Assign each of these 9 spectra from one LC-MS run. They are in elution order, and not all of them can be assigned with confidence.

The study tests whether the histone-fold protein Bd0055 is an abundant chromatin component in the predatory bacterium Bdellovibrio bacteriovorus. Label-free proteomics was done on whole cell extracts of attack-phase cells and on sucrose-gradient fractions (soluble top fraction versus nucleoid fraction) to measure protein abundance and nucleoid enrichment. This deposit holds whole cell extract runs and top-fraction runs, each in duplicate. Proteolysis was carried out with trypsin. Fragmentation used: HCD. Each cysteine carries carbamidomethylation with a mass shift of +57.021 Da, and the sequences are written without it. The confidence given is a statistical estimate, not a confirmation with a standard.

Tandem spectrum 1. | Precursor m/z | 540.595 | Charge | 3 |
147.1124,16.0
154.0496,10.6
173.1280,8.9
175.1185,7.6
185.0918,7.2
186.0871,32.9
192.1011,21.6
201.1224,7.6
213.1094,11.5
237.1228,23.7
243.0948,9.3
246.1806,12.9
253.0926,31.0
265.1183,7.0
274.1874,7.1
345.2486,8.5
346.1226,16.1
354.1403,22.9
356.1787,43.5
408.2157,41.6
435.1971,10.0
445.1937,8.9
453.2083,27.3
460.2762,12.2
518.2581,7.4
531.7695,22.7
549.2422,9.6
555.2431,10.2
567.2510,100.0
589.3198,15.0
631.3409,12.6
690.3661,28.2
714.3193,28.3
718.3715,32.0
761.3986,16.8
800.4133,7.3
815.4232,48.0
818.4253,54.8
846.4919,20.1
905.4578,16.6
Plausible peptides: {"HDTVNFSGATEDVVK at M+1": "near certain"}
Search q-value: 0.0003
Interpreted peaks: 147.1124 y1+; 246.1806 y2+; 345.2486 y3+; 173.1280 y3++; 460.2762 y4+; 589.3198 y5+; 690.3661 y6+; 761.3986 y7+; 818.4253 y8+; 905.4578 y9+; 253.0926 b2+; 354.1403 b3+; 453.2083 b4+; 567.2510 b5+; 714.3193 b6+; 800.4133 y8-H2O+; 435.1971 b4-H2O+; 549.2422 b5-H2O+; 201.1224 int TV; 346.1226 int TED; 445.1937 int TEDV

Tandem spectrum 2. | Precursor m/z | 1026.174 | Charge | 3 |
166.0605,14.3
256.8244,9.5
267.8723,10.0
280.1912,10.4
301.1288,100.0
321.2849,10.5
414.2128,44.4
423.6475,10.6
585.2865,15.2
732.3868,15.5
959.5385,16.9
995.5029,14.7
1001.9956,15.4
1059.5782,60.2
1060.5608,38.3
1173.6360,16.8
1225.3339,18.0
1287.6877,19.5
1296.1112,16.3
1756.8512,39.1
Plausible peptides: {"YHLAYANVKEEPEAGDDITSQEVVLGAR at M+2": "toss-up"}
Interpreted peaks: 1059.5782 y10+; 1287.6877 y12+; 301.1288 b2+; 414.2128 b3+; 1060.5608 b9+

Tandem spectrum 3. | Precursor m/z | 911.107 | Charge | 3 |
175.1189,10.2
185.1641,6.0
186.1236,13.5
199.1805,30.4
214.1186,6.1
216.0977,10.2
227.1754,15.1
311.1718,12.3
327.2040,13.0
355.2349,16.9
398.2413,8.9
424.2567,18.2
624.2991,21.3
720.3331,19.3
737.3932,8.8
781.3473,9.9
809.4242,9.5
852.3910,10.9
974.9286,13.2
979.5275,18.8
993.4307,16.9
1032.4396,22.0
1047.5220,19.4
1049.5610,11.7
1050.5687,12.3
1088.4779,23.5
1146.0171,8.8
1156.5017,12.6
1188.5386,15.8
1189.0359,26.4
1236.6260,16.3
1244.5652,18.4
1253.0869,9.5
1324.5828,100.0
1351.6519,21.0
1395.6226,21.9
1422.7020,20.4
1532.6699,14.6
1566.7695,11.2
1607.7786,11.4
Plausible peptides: {"ILQSILDANTEHAPAYGTDEWTER at M+1": "very likely"}
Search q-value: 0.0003
Interpreted peaks: 175.1189 y1+; 720.3331 y5+; 993.4307 y8+; 1156.5017 y9+; 1324.5828 y11+; 1395.6226 y12+; 1532.6699 y13+; 1088.4779 y19++; 1188.5386 y21++; 227.1754 b2+; 355.2349 b3+; 424.2567 b4-H2O+; 199.1805 a2+; 216.0977 int QS; 1189.0359 y21++ M+1

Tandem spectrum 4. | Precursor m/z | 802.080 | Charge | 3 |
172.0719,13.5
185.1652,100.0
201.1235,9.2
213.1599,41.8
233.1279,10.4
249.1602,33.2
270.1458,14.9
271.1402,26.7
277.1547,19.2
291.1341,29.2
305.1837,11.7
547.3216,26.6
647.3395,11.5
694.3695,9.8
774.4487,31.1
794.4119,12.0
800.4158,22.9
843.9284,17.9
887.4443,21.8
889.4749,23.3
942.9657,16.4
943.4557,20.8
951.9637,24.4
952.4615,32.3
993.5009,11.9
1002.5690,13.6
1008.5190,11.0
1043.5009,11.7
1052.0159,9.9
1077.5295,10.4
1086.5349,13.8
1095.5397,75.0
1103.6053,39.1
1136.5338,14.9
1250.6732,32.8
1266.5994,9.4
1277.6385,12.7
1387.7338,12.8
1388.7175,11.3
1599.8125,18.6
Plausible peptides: {"LVSSIESSPDHFTLDNITALSR at M+2": "near certain"}
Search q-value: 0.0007
Interpreted peaks: 547.3216 y5+; 774.4487 y7+; 889.4749 y8+; 1002.5690 y9+; 1103.6053 y10+; 1250.6732 y11+; 1387.7338 y12+; 694.3695 y12++; 1599.8125 y14+; 800.4158 y14++; 843.9284 y15++; 887.4443 y16++; 951.9637 y17++; 1052.0159 y19++; 1095.5397 y20++; 213.1599 b2+; 942.9657 y17-H2O++; 943.4557 y17-NH3++; 1043.5009 y19-NH3++; 1086.5349 y20-H2O++; 185.1652 a2+; 201.1235 int SI; 952.4615 y17++ M+1

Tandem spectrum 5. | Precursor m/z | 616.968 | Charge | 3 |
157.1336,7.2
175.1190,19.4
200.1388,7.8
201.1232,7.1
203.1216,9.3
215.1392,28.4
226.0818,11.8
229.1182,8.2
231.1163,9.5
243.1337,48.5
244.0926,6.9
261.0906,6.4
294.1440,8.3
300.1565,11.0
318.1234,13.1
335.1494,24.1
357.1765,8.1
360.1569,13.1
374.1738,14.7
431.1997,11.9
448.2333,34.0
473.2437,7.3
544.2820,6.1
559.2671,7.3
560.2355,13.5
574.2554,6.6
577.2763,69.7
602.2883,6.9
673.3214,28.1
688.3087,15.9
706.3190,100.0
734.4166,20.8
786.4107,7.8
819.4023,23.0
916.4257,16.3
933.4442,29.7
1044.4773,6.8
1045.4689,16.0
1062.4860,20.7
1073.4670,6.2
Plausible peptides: {"IEMVEAIENLEEICR at M+1": "very likely", "IEMVEALENLEEICR at M+1": "long shot"}
Mass alone cannot separate the I and L versions.
Interpreted peaks for the leading candidate: 175.1190 y1+; 335.1494 y2+; 448.2333 y3+; 577.2763 y4+; 706.3190 y5+; 819.4023 y6+; 933.4442 y7+; 1062.4860 y8+; 243.1337 b2+; 374.1738 b3+; 473.2437 b4+; 602.2883 b5+; 673.3214 b6+; 786.4107 b7+; 318.1234 y2-NH3+; 559.2671 y4-H2O+; 688.3087 y5-H2O+; 916.4257 y7-NH3+; 1044.4773 y8-H2O+; 1045.4689 y8-NH3+; 215.1392 a2+; 201.1232 int VE-CO; 203.1216 int MV-CO; 226.0818 int EN-H2O; 229.1182 int VE; 231.1163 int MV; 244.0926 int EN; 261.0906 int EM; 300.1565 int VEA; 357.1765 int IEN; 360.1569 int EMV

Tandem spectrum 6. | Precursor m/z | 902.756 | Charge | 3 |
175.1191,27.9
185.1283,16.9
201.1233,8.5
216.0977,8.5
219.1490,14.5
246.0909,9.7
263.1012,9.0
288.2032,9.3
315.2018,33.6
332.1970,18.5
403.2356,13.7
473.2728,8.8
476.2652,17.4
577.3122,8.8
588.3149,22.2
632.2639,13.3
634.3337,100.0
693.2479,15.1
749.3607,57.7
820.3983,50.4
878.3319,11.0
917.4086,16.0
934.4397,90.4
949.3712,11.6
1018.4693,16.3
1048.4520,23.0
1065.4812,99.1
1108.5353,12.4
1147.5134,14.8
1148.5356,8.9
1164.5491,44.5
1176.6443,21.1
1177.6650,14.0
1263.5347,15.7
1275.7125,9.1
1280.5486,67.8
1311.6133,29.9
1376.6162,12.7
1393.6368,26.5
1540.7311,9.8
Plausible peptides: {"IAFAGQSDNNFDIFVMNADGTGMIR at M+2": "near certain"}
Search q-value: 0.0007
Interpreted peaks: 175.1191 y1+; 288.2032 y2+; 476.2652 y4+; 577.3122 y5+; 634.3337 y6+; 749.3607 y7+; 820.3983 y8+; 934.4397 y9+; 1065.4812 y10+; 1164.5491 y11+; 1311.6133 y12+; 185.1283 b2+; 332.1970 b3+; 403.2356 b4+; 588.3149 b6+; 1280.5486 b12+; 1393.6368 b13+; 917.4086 y9-NH3+; 1048.4520 y10-NH3+; 1147.5134 b11-H2O+; 1263.5347 b12-NH3+; 1376.6162 b13-NH3+; 216.0977 int QS; 246.0909 int MN; 263.1012 int FD

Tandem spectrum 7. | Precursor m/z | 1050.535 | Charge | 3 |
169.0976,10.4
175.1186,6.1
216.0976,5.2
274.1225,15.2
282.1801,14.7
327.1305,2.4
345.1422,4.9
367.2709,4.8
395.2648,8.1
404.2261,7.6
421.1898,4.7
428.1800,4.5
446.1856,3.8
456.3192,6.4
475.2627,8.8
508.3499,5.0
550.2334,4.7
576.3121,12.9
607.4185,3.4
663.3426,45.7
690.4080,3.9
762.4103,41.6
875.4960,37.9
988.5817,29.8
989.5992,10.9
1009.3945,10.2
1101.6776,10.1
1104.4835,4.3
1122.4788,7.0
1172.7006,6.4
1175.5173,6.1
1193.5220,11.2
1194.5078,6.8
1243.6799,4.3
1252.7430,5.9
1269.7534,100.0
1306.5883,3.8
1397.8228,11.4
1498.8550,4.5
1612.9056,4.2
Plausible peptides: {"LCFEGSEADLALTENTQPALLLVSTATQR at M+1": "near certain"}
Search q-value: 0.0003
Interpreted peaks: 175.1186 y1+; 404.2261 y3+; 475.2627 y4+; 576.3121 y5+; 663.3426 y6+; 762.4103 y7+; 875.4960 y8+; 988.5817 y9+; 1172.7006 y11+; 1269.7534 y12+; 1397.8228 y13+; 1498.8550 y14+; 1612.9056 y15+; 274.1225 b2+; 421.1898 b3+; 550.2334 b4+; 1009.3945 b9+; 1122.4788 b10+; 1193.5220 b11+; 1306.5883 b12+; 690.4080 y13-H2O++; 169.0976 int PA; 216.0976 int NT; 282.1801 int PAL; 327.1305 int TEN-H2O; 345.1422 int TEN; 395.2648 int PALL; 446.1856 int TENT; 508.3499 int PALLL; 607.4185 int PALLLV

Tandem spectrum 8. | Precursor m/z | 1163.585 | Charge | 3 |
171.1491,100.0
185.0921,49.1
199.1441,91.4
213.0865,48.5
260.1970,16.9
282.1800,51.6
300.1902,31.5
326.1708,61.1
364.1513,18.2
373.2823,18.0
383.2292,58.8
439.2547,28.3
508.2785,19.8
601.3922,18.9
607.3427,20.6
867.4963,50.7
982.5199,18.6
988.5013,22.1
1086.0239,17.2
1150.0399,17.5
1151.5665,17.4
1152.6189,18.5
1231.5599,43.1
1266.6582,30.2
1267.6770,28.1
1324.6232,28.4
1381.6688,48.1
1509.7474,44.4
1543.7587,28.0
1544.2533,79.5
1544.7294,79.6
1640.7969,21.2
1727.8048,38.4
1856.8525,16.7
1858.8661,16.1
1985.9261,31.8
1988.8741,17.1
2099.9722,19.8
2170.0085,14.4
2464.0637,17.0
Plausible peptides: {"VVTTPDLLSVYEAIEESMGADNGLDHEVEILK at M+2": "near certain"}
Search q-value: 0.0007
Interpreted peaks: 260.1970 y2+; 373.2823 y3+; 601.3922 y5+; 867.4963 y7+; 982.5199 y8+; 1152.6189 y10+; 1266.6582 y11+; 1381.6688 y12+; 1509.7474 y14+; 1640.7969 y15+; 1727.8048 y16+; 1856.8525 y17+; 1985.9261 y18+; 2170.0085 y20+; 1150.0399 y21++; 1231.5599 y22++; 1324.6232 y24++; 1543.7587 y28++; 199.1441 b2+; 300.1902 b3+; 282.1800 b3-H2O+; 383.2292 b4-H2O+; 171.1491 a2+; 185.0921 int PD-CO; 213.0865 int PD; 326.1708 int PDL; 364.1513 int YEA; 439.2547 int PDLL; 1544.2533 y28++ M+1

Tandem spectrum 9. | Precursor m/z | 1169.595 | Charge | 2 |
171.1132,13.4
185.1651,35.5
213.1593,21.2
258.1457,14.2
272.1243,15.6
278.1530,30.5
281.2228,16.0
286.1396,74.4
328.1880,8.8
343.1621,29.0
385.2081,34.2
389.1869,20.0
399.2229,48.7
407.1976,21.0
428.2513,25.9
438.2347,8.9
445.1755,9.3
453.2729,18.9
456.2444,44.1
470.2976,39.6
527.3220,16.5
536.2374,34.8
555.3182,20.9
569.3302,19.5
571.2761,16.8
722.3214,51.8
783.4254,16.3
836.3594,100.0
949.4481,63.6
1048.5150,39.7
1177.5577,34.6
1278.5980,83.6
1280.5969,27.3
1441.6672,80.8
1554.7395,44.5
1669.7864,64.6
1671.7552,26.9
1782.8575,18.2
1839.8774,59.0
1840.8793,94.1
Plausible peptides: {"LVDGLGLDLYTEVINWEEMK at M+1": "near certain"}
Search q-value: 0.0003
Interpreted peaks: 278.1530 y2+; 407.1976 y3+; 536.2374 y4+; 722.3214 y5+; 836.3594 y6+; 949.4481 y7+; 1048.5150 y8+; 1177.5577 y9+; 1278.5980 y10+; 1441.6672 y11+; 1554.7395 y12+; 1669.7864 y13+; 1782.8575 y14+; 1839.8774 y15+; 213.1593 b2+; 328.1880 b3+; 385.2081 b4+; 555.3182 b6+; 783.4254 b8+; 389.1869 y3-H2O+; 185.1651 a2+; 527.3220 a6+; 171.1132 int GL; 272.1243 int VDG; 286.1396 int DGL; 343.1621 int DGLG; 399.2229 int LGLD; 445.1755 int WEE; 456.2444 int EVIN; 1840.8793 y15+ M+1